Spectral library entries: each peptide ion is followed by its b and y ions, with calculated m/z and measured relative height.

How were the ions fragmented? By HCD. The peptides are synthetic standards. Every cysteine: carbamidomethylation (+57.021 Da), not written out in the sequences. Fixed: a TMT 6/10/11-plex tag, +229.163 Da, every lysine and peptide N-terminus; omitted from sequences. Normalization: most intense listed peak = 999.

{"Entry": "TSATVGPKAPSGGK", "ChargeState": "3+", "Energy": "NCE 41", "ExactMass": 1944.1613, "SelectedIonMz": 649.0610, "mzs": [674.403, 600.871, 590.335, 745.441, 746.425, 489.287, 689.403, 628.890, 600.379, 376.276, 636.390, 418.250, 331.218, 490.319, 577.351, 433.297, 678.424, 1256.773, 728.948, 807.983, 1199.751, 1200.735, 764.467, 843.477, 728.432], "intensities": [999, 529, 509, 350, 310, 240, 240, 230, 220, 210, 200, 180, 170, 170, 160, 120, 100, 80, 70, 70, 70, 60, 40, 40, 30], "ann": ["y5", "b8(2+)", "b4", "y6", "b6", "b3", "b5", "y9(2+)", "y8(2+)", "y1", "b9(2+)", "b2", "b1", "y3", "y4", "y2", "y10(2+)", "y9", "y11(2+)", "y13(2+)", "y8", "b8", "y12(2+)", "b7", "b11(2+)"]}

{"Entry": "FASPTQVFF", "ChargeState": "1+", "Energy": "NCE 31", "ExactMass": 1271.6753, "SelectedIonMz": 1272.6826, "mzs": [861.467, 535.308, 960.535, 448.276, 377.239, 733.408, 1107.604, 738.382, 313.155, 632.361, 825.414], "intensities": [999, 899, 639, 460, 280, 250, 230, 70, 20, 20, 20], "ann": ["b6", "b3", "b7", "b2", "b1", "b5", "b8", "y6", "y2", "b4", "y7"]}

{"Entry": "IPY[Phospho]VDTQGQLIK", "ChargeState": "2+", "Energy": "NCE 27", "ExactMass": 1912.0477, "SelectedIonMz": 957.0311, "mzs": [343.254, 1570.808, 785.908, 376.276, 1016.630, 897.432, 489.360, 787.524, 1537.786, 602.444, 1131.657, 1424.702, 683.337, 730.502, 782.405, 915.582, 1311.618], "intensities": [999, 460, 230, 180, 120, 110, 50, 50, 40, 30, 30, 20, 10, 10, 10, 10, 10], "ann": ["b1", "y11", "y11(2+)", "y1", "y7", "b5", "y2", "y5", "b11", "y3", "y8", "b10", "b3", "y4", "b4", "y6", "b9"]}

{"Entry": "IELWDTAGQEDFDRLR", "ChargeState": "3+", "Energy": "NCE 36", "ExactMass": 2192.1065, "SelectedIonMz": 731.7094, "mzs": [222.656, 886.487, 654.321, 353.703, 585.381, 472.297, 175.119, 343.254, 444.304, 771.460, 987.535, 288.203, 411.217, 861.416, 568.278, 925.937, 953.463, 1010.005, 706.399, 1058.572, 1115.593, 603.797, 1487.722, 804.874, 821.426, 1135.549, 1307.634, 475.738, 280.169, 539.767, 950.469, 1243.652, 1749.817, 1372.695, 559.331, 1206.586], "intensities": [999, 999, 939, 819, 779, 599, 579, 340, 300, 280, 250, 220, 210, 160, 140, 140, 130, 130, 120, 120, 120, 100, 90, 80, 60, 60, 60, 50, 40, 40, 40, 40, 40, 30, 20, 20], "ann": ["y3(2+)", "b5", "y11(2+)", "y5(2+)", "b3", "b2", "y1", "b1", "y3", "b4", "b6", "y2", "y6(2+)", "y14(2+)", "y9(2+)", "y15(2+)", "b14(2+)", "b15(2+)", "y5", "b7", "b8", "y10(2+)", "b11", "y13(2+)", "y6", "y9", "y11", "y7(2+)", "y4(2+)", "y8(2+)", "y7", "b9", "b13", "b10", "y4", "y10"]}

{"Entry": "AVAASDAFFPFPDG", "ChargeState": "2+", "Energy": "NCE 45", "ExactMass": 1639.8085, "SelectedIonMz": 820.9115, "mzs": [744.409, 288.119, 471.313, 815.446, 400.276, 301.207, 542.350, 962.514, 629.382, 191.066, 435.187], "intensities": [999, 679, 440, 430, 400, 390, 270, 100, 90, 60, 50], "ann": ["b6", "y3", "b3", "b7", "b2", "b1", "b4", "b8", "b5", "y2", "y4"]}

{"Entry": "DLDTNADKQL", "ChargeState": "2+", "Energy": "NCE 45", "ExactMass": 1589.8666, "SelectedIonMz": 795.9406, "mzs": [345.197, 573.308, 617.418, 458.281, 974.463, 788.399, 674.356, 859.436, 732.445, 803.482, 1018.573, 666.364, 730.393, 917.525], "intensities": [999, 709, 220, 160, 160, 150, 100, 50, 40, 30, 20, 10, 10, 10], "ann": ["b1", "b3", "y3", "b2", "b7", "b5", "b4", "b6", "y4", "y5", "y7", "b8(2+)", "b9(2+)", "y6"]}

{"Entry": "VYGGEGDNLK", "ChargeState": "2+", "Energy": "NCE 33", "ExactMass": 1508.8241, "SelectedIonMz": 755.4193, "mzs": [329.239, 603.403, 1181.600, 376.276, 907.436, 492.302, 1018.537, 775.451, 735.387, 489.360, 549.323, 1021.479, 1134.563, 961.515, 606.345, 904.494, 718.430, 792.409, 591.304], "intensities": [999, 819, 629, 559, 529, 400, 340, 280, 250, 170, 140, 140, 140, 120, 70, 60, 40, 40, 30], "ann": ["b1", "y3", "y9", "y1", "b7", "b2", "y8", "y5", "b5", "y2", "b3", "b8", "b9", "y7", "b4", "y6", "y4", "b6", "y9(2+)"]}

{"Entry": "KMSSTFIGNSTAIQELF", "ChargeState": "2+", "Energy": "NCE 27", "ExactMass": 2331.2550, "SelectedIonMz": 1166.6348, "mzs": [1027.553, 842.461, 899.003, 963.032, 1084.095, 806.942, 1253.733, 1140.649, 536.271, 756.418, 587.428, 712.902, 805.501, 1424.797, 166.086, 279.170, 993.580, 1310.754], "intensities": [999, 889, 739, 619, 420, 290, 210, 130, 120, 120, 100, 80, 60, 60, 50, 50, 50, 50], "ann": ["b15(2+)", "b12(2+)", "b13(2+)", "b14(2+)", "b16(2+)", "b11(2+)", "b7", "b6", "y4", "b10(2+)", "b1", "b9(2+)", "b3", "b9", "y1", "y2", "b5", "b8"]}

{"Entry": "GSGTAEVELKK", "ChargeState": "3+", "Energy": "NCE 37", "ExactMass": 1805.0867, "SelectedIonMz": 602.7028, "mzs": [423.812, 376.276, 537.868, 732.373, 488.334, 715.916, 960.484, 287.192, 532.293, 831.441, 733.534, 367.270, 374.224, 716.942, 760.458, 637.908, 975.660, 846.618, 431.245, 688.432, 1073.568, 1074.729, 1203.771], "intensities": [999, 889, 759, 699, 380, 320, 320, 280, 250, 250, 210, 200, 200, 200, 200, 180, 160, 140, 130, 110, 70, 50, 50], "ann": ["y3(2+)", "y1", "y5(2+)", "b6", "y4(2+)", "b10(2+)", "b8", "b1", "b4", "b7", "y2", "y2(2+)", "b2", "y9(2+)", "y10(2+)", "y7(2+)", "y4", "y3", "b3", "y8(2+)", "b9", "y5", "y6"]}

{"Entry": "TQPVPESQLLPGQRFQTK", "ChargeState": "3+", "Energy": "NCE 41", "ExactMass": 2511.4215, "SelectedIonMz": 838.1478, "mzs": [459.276, 655.398, 331.218, 929.523, 1190.684, 376.276, 595.846, 477.323, 556.329, 752.450, 816.475, 605.382, 881.493, 1027.583, 1096.584, 652.388, 968.525, 1018.560, 1209.668, 1303.768, 979.057, 1322.752, 1858.038, 1093.632], "intensities": [999, 809, 599, 350, 330, 220, 220, 160, 150, 130, 130, 100, 100, 80, 70, 60, 50, 50, 50, 50, 30, 30, 30, 20], "ann": ["b2", "b4", "b1", "y14(2+)", "y8", "y1", "y8(2+)", "y2", "b3", "y4", "y12(2+)", "y3", "b6", "y16(2+)", "b8", "y9(2+)", "b7", "b16(2+)", "b9", "y9", "y15(2+)", "b10", "y14", "y7"]}